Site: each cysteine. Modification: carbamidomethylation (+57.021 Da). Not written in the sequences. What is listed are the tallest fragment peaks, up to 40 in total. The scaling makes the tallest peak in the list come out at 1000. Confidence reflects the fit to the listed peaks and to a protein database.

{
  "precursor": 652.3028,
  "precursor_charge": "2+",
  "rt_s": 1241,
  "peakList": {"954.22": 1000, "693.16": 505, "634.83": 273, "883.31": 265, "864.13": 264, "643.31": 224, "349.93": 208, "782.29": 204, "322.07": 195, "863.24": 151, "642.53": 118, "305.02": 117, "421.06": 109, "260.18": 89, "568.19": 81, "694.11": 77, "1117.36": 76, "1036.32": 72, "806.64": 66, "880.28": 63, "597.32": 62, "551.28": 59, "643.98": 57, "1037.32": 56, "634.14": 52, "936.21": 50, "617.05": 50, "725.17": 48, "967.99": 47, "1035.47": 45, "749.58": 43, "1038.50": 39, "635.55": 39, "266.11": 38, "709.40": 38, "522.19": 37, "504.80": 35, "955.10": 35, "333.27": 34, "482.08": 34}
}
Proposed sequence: WYATGQDYATK
Match probability: 99%
Competing matches: none in contention
Modifications: none | Elemental formula: C60H82N14O19 | Calculated monoisotopic mass: 1302.5881 Da | Error: +2.3 ppm | Share of listed intensity explained: 49% | Neutral mass: 1302.591 Da | Residues the ladder does not order: Y8-K11
Matched peaks:
954.22 y9
883.31 y8
643.31 precursor-H2O²⁺
349.93 b2
782.29 y7
322.07 a2
421.06 b3
1117.36 y10
597.32 y5
725.17 y6
522.19 b4
955.10 y9 M+1
482.08 y4

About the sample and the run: The sample comes from Akkermansia muciniphila ATCC BAA-835. Conditions of this sample: strain: Muc T (ATCC BAA-835); material: cells; genotype: wild type; medium: basal medium with 0.5% purified mucin; time: 15 h. Digestion: trypsin. Run on LTQ Orbitrap, fragmented with CID. Expect fragment mass errors of up to 0.5 m/z.